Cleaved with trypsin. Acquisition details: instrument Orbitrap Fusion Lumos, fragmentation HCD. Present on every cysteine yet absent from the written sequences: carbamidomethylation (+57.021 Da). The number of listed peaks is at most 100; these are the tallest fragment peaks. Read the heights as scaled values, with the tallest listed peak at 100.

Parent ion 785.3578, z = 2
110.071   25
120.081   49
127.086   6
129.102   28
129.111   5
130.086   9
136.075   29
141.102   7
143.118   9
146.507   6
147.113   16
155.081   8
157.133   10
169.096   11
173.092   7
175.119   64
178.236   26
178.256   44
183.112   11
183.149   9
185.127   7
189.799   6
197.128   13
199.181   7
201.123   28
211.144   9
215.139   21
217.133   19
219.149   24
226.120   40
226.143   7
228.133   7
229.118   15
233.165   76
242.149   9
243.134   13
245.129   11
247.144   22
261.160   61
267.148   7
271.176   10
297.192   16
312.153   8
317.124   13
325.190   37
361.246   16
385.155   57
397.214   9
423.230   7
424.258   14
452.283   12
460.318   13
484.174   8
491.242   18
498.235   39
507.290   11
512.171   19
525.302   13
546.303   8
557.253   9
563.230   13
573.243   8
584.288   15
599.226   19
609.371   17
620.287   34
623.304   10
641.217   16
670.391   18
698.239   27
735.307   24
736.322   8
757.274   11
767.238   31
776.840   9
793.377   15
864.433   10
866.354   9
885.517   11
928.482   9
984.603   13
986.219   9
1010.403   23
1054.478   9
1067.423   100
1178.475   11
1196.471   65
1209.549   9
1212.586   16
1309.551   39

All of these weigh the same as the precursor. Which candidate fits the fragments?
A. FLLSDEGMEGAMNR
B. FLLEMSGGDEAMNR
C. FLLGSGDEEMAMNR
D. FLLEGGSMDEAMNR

Answer: D

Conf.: 99%
Assigned peaks:
120.081  immonium F
175.119  y1
233.165  a2
261.160  b2
491.242  y4
620.287  y5
735.307  y6
776.840  precursor-NH3²⁺
866.354  y7
1010.403  y9
1067.423  y10
1178.475  y11-H2O
1196.471  y11
1309.551  y12